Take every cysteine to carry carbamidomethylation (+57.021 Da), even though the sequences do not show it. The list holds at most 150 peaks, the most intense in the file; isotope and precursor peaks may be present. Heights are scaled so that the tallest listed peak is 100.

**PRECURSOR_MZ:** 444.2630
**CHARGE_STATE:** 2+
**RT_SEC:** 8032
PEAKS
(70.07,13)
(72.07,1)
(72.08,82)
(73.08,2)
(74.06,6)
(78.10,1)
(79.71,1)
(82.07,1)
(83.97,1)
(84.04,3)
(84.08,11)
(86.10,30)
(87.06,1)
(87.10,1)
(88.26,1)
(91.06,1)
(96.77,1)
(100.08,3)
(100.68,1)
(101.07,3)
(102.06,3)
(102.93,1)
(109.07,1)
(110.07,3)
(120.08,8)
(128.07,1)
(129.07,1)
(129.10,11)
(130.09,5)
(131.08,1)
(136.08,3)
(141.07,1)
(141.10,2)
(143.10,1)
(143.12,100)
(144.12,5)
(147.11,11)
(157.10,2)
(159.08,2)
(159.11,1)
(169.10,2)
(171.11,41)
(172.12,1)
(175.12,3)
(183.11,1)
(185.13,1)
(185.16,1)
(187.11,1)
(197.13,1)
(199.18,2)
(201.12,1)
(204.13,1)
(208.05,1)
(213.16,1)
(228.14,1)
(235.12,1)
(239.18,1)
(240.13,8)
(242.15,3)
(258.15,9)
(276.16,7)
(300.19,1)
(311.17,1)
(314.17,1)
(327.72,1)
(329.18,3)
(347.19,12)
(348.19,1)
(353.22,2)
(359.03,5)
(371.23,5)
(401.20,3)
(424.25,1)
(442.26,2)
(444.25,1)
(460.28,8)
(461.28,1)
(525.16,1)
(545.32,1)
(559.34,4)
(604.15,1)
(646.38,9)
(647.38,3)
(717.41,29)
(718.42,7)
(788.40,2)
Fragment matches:
147.11,y1+ +K
276.16,y2+ +E
347.19,y3+ +A
460.28,y4+ +L
559.34,y5+ +V
646.38,y6+ +S
717.41,y7+ +A
171.11,b2+ +AV
242.15,b3+ +A
329.18,b4+ +S
129.10,y1-H2O+
130.09,y1-NH3+
258.15,y2-H2O+
442.26,y4-H2O+
311.17,b4-H2O+
143.12,a2+
131.08,int(AS-CO)
141.07,int(AS-H2O)
159.08,int(AS)
159.11,int(SV-CO)
169.10,int(SV-H2O)
185.13,int(LA)
185.16,int(VL-CO)
187.11,int(SV)
213.16,int(VL)
300.19,int(SVL)
314.17,int(LAE)
371.23,int(ASVL)
72.08,Imm-V
84.04,Imm-E-H2O
84.08,Imm-K-NH3
86.10,Imm-L/I
102.06,Imm-E
73.08,Imm-V iso1
87.10,Imm-L/I iso1
144.12,a2+ iso1
172.12,b2+ iso1
348.19,y3+ iso1
461.28,y4+ iso1
647.38,y6+ iso1
718.42,y7+ iso1
Peptide: AVASVLAEK, probability 0.99
Mods: none
Mass error: -1.1 ppm
Cleavages seen: 7 of 8
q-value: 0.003
Taxon: Taeniopygia guttata
Peptide ends: one end was not made by the enzyme
Order not fixed by the main ion series: A1-V2

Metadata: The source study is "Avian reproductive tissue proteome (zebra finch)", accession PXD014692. Taxon: Taeniopygia guttata. Gonads dounced in RIPA buffer, 150 µg protein run on NuPAGE gel, 4 molecular-weight fractions per sample, in-gel trypsin digestion, StageTip desalting; EASY-nLC 1200 C18 215-min gradient, Q Exactive HF Top20 DDA, MaxQuant LFQ. Sample conditions: run type: fraction series; extract: RIPA buffer protein extract, SDS-PAGE in-gel tryptic digest. Cleavage enzyme: trypsin. The technique used to fragment the peptides was HCD.